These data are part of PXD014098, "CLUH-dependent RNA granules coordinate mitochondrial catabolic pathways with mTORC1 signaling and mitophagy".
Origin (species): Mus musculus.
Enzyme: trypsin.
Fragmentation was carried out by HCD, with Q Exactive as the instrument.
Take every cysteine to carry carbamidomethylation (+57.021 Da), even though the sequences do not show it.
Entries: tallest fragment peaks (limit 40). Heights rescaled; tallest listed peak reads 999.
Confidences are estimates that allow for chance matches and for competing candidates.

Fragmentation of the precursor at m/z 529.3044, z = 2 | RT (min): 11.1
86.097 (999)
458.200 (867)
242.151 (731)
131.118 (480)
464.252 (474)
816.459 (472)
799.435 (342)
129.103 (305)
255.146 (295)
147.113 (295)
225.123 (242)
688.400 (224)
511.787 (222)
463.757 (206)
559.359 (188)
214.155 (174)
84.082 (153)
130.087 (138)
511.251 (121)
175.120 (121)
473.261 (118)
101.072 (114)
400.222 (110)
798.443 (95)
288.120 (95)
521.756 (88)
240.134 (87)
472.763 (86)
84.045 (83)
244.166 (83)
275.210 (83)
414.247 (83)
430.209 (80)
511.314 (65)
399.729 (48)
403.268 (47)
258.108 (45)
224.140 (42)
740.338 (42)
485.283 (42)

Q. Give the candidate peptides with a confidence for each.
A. {"LQQEGVQKK": "99%"}

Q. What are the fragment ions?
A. 84.045 is E-H2O immonium, 84.082 is K-NH3 immonium, 86.097 is L/I immonium, 101.072 is Q immonium, 129.103 is y1-H2O, 130.087 is y1-NH3, 147.113 is y1, 214.155 is a2, 224.140 is b2-H2O, 225.123 is b2-NH3, 242.151 is b2, 258.108 is internal QE, 275.210 is y2, 399.729 is y7-H2O++, 400.222 is y7-NH3++, 403.268 is y3, 463.757 is y8-H2O++, 464.252 is y8-NH3++, 472.763 is y8++, 559.359 is y5, 688.400 is y6, 798.443 is y7-H2O, 799.435 is y7-NH3, 816.459 is y7

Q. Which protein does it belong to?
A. Kinectin (Ktn1, Q61595), residues 472 to 480.